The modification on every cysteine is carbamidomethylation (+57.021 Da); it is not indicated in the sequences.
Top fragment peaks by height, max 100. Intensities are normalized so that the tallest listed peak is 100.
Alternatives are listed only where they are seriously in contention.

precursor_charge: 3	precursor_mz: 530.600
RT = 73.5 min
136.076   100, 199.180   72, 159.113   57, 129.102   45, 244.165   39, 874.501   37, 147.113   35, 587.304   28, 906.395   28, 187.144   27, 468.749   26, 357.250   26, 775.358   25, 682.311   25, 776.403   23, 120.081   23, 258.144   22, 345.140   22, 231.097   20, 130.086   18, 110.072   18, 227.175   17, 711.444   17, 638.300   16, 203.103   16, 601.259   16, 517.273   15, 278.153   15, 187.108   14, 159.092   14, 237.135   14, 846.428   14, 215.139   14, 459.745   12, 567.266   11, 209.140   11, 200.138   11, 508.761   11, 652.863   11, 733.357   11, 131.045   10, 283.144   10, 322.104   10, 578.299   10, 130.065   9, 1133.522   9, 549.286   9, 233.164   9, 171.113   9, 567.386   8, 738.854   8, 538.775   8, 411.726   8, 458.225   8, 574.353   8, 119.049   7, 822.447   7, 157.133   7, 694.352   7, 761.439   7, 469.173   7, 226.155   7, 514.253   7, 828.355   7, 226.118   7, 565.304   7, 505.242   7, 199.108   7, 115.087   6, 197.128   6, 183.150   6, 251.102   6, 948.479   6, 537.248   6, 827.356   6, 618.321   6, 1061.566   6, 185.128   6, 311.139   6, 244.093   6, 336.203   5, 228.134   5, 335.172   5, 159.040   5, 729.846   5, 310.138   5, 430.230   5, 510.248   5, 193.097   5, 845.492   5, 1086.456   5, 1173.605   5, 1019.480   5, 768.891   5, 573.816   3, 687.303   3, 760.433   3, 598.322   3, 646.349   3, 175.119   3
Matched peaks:
147.11: y1
278.15: y2
537.25: y4
638.30: y5
775.36: y6
906.40: y7
1019.48: y8
510.25: y8++
1133.52: y9
567.27: y9++
682.31: y11++
738.85: y12++
227.18: b2
129.10: y1-H2O
130.09: y1-NH3
311.14: y5-NH3++
729.85: y12-H2O++
199.18: a2
345.14: int. TEN
458.23: int. LTEN
110.07: imm(H)
Best hit: ILTENIMHTCVMK, 99%
PTMs: only the fixed ones; Elemental formula: C67H116N18O20S3; Explained intensity: 29%; Cleavages seen: 10 of 12; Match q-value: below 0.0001; Source protein: Eukaryotic translation initiation factor 4 gamma 2 (NEMVEDRAFT_v1g130495, A7ST03); Measured neutral mass: 1588.778 Da
Looks chimeric with: SVYGSPIPLK (2+, m/z 530.81): b2 187.11, y3 357.25, y5 567.39, y7 711.44, y8 874.50

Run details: Sample from Nematostella vectensis. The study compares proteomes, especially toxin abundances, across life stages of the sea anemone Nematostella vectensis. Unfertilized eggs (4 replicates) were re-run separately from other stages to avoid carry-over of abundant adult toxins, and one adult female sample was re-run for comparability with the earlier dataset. Digested with trypsin. Acquired on Q Exactive with HCD.